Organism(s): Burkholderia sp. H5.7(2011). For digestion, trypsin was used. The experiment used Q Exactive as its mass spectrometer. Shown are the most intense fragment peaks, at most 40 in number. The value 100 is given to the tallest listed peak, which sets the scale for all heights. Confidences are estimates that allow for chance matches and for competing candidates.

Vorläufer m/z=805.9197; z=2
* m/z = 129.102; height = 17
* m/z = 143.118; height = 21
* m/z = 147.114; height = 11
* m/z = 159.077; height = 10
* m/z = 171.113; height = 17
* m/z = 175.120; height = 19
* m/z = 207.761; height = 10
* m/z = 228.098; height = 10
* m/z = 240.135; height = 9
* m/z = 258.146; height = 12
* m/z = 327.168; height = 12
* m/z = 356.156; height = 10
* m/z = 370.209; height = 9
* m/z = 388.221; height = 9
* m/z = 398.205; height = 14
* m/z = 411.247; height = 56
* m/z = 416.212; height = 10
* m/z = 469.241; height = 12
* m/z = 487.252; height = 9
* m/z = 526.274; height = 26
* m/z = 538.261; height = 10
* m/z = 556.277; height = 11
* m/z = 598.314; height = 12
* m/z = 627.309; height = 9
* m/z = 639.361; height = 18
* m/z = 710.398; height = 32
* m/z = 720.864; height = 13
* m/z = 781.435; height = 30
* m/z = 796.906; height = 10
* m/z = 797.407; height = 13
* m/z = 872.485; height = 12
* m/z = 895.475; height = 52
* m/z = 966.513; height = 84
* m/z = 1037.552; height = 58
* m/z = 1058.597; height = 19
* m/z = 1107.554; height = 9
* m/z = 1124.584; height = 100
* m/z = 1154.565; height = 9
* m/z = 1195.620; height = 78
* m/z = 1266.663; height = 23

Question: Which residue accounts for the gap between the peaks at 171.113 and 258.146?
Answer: The spacing of 87.033 matches serine (S), whose residue mass is 87.032.

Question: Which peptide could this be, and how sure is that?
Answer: GLSSAASAANAAIDHVR
P(correct): 0.99

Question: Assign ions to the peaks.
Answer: a2 at 143.118 | internal SA at 159.077 | b2 at 171.113 | y1 at 175.120 | b3-H2O at 240.135 | b3 at 258.146 | b4-H2O at 327.168 | internal NAAI at 370.209 | a5 at 388.221 | b5-H2O at 398.205 | y3 at 411.247 | b5 at 416.212 | b6-H2O at 469.241 | b6 at 487.252 | y4 at 526.274 | b7-H2O at 556.277 | y12++ at 598.314 | b8-H2O at 627.309 | y5 at 639.361 | y6 at 710.398 | y15++ at 720.864 | y7 at 781.435 | precursor-H2O++ at 796.906 | precursor-NH3++ at 797.407 | y8 at 895.475 | y9 at 966.513 | y10 at 1037.552 | y11-NH3 at 1107.554 | y11 at 1124.584 | y12 at 1195.620 | y13 at 1266.663

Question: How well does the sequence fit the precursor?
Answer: Theoretical m/z 805.9159; mass error +4.7 ppm.

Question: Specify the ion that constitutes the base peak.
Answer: At m/z 1124.584: y11, corresponding to the last 11 residues (SAANAAIDHVR), charge 1+.

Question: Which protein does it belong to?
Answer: Malate dehydrogenase (mdh, A0A2S8IG79, Burkholderia cepacia), residues 236 to 252 (other genes whose proteins hold it: 1).